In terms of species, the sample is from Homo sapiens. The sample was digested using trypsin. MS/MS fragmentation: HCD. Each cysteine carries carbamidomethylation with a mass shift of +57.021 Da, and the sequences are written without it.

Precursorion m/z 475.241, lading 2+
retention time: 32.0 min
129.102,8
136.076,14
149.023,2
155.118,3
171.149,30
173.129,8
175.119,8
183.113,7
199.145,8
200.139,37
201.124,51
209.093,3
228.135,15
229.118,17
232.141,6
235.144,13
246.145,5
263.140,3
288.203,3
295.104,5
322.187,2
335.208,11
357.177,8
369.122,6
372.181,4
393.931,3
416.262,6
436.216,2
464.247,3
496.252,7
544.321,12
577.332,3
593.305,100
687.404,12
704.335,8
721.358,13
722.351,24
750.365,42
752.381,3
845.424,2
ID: N[Deamidated]IQPSSFR
Conf.: 50%
Other candidates: NIQ[Deamidated]PSSFR (prob. 45%)
Observed mass: 948.467 Da
Fragment ions (first sequence):
m/z 593.305: y5
m/z 201.124: a2
m/z 229.118: b2
m/z 721.358: y6
m/z 704.335: y6-17
m/z 175.119: y1
m/z 357.177: b3
m/z 496.252: y4
m/z 322.187: y2
m/z 436.216: b4-18